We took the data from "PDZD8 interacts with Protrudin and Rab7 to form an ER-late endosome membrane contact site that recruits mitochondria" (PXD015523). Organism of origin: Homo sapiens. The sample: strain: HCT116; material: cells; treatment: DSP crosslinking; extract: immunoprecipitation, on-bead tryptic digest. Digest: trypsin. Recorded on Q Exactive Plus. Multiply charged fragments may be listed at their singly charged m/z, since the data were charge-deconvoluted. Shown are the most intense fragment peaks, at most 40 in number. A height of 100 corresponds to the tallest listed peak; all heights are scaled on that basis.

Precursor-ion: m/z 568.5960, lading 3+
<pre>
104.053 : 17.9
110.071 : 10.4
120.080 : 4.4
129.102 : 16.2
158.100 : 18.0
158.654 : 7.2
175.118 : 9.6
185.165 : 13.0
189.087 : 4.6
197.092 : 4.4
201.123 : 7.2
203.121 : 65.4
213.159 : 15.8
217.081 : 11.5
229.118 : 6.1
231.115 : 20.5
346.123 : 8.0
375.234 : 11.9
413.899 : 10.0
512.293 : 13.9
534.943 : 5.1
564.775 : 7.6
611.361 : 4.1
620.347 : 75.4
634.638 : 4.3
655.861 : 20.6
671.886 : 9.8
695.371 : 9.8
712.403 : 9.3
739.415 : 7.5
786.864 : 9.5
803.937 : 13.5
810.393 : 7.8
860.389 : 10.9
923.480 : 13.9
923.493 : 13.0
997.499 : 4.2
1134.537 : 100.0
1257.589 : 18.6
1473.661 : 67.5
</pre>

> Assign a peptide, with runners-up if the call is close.
  MVSEEMEEQVHSIR (high)

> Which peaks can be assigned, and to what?
104.05 -> imm(M) | 110.07 -> imm(H) | 175.12 -> y(1) | 203.12 -> a(2) | 231.12 -> b(2) | 346.12 -> int(SEE) | 375.23 -> y(3) | 512.29 -> y(4) | 564.78 -> y(9)^2 | 611.36 -> y(5) | 739.42 -> y(6) | 786.86 -> y(13)^2 | 997.50 -> y(8) | 1257.59 -> y(10) | 1473.66 -> y(12)